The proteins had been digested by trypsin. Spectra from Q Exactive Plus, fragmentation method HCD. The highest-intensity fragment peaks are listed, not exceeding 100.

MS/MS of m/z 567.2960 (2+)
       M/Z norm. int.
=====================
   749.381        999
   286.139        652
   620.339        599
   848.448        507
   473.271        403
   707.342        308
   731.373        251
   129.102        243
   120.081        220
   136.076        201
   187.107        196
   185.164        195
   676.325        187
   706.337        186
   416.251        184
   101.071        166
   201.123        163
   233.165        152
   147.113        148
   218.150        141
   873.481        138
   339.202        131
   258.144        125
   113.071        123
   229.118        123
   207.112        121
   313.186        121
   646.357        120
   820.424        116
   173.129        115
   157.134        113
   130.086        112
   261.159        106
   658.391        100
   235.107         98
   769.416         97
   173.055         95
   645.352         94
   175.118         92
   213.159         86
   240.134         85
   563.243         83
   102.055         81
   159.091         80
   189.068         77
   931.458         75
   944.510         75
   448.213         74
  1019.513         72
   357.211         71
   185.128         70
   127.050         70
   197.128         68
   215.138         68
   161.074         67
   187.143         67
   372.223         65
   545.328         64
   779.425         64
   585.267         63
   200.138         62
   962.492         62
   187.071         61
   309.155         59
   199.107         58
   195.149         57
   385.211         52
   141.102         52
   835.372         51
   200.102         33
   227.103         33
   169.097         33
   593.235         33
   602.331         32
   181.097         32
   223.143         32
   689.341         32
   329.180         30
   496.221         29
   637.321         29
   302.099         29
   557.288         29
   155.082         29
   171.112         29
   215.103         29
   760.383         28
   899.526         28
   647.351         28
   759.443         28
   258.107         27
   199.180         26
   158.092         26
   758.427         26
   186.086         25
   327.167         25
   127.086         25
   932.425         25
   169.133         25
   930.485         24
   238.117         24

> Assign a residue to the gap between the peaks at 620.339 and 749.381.
The distance between the peaks is 129.042, which fits the residue mass of glutamate (E), 129.043.

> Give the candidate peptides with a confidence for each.
* GDLVEFGPTAK | 99%

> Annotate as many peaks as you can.
- Imm-E, 102.055
- Imm-F, 120.081
- int GP-CO, 127.086
- y1-H2O, 129.102
- y1-NH3, 130.086
- y1, 147.113
- int GP, 155.082
- int PT-CO, 171.112
- b2, 173.055
- int PT-H2O, 181.097
- int LV-CO, 185.164
- int PT, 199.107
- y2-H2O, 200.138
- y2-NH3, 201.123
- int LV, 213.159
- y2, 218.150
- int DL, 229.118
- a3, 258.144
- b3, 286.139
- int GPTA, 327.167
- a4, 357.211
- b4, 385.211
- y4, 416.251
- y5, 473.271
- y6-H2O, 602.331
- y6, 620.339
- y7-H2O, 731.373
- y7, 749.381
- y8, 848.448
- y9-NH3, 944.510